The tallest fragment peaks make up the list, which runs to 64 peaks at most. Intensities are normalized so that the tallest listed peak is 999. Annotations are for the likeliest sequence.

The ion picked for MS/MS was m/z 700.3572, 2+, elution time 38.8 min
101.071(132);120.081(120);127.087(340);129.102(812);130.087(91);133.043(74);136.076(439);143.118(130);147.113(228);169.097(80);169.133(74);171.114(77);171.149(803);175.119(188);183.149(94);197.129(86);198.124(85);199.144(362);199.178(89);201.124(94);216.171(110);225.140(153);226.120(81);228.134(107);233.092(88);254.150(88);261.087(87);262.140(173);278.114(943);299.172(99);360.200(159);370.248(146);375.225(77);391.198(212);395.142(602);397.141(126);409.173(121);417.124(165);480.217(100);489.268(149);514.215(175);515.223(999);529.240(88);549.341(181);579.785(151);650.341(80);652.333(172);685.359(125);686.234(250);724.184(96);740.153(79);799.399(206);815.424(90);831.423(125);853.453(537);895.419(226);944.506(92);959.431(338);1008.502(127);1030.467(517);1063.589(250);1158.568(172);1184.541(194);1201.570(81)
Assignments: 120.081 (F immonium); 129.102 (y(1)-H2O); 130.087 (y(1)-NH3); 133.043 (C(cam) immonium); 136.076 (Y immonium); 147.113 (y(1)); 171.149 (a(2)); 199.144 (b(2)); 262.140 (y(2)); 370.248 (b(3)); 375.225 (y(3)); 391.198 (y(6)-H2O 2+); 480.217 (y(7) 2+); 489.268 (y(4)); 652.333 (y(5)); 799.399 (y(6)); 959.431 (y(7)); 1030.467 (y(8)); 1184.541 (y(9)-NH3); 1201.570 (y(9))
Best hit: VVK[Carbamyl]AC[Carbamidomethyl]FYNLDK (fairly high, 90%)
Modified residues: carbamylation on K3 and carbamidomethylation on C5 | Elemental formula: C63H98N16O18S | Bond coverage: 9 of 10 | From protein: Splicing factor 45 (RBM17, Q96I25) | Residues: 381-391 | Species: Homo sapiens | Precursor neutral mass: 1398.700 Da | Residues whose order the peaks leave open: none

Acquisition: Taxonomy: Homo sapiens. The study asks how the long non-coding RNA LINC00955 suppresses colorectal cancer growth. Biotinylated LINC00955 RNA was used as a bait in an RNA pull-down from colorectal cancer cell lysate, and the bound proteins were identified by mass spectrometry. A negative control probe (antisense LINC00955) was run alongside. The sample: treatment: bait: biotinylated LINC00955 RNA probe. The sample was digested using trypsin. The spectra come from Q Exactive HF, and fragmentation was by HCD.